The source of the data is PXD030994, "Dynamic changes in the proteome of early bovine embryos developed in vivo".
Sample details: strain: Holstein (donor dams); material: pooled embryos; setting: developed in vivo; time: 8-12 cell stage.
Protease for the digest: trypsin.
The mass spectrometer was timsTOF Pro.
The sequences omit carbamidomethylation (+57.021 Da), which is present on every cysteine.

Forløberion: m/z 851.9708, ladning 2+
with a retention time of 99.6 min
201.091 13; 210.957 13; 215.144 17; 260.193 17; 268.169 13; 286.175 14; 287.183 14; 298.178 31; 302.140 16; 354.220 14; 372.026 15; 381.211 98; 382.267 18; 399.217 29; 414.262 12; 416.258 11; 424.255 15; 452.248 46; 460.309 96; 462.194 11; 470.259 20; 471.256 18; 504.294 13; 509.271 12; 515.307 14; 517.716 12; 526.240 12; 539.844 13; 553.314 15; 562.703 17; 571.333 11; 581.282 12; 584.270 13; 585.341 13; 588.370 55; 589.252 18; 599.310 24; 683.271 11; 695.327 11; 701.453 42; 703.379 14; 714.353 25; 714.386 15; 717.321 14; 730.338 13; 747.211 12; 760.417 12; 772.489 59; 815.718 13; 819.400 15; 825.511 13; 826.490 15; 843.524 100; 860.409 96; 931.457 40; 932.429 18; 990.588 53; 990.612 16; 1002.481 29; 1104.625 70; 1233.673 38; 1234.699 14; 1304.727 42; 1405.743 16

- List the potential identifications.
  [Acetyl]-AALTAENFAALQSLLK, confident

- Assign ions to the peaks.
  [(843.524, "y8"), (381.211, "b4-H2O"), (860.409, "b8"), (460.309, "y4"), (1104.625, "y10"), (772.489, "y7"), (588.370, "y5"), (990.588, "y9"), (452.248, "b5-H2O"), (701.453, "y6"), (1304.727, "y12"), (931.457, "b9"), (1233.673, "y11"), (298.178, "b3"), (399.217, "b4"), (1002.481, "b10"), (599.310, "b6"), (470.259, "b5"), (260.193, "y2"), (1405.743, "y13"), (826.490, "y8-NH3"), (286.175, "int(ALT)"), (703.379, "y13++"), (825.511, "y8-H2O"), (581.282, "b6-H2O"), (462.194, "int(AENF)"), (571.333, "y5-NH3"), (695.327, "b7-H2O")]

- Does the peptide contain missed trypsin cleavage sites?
  None.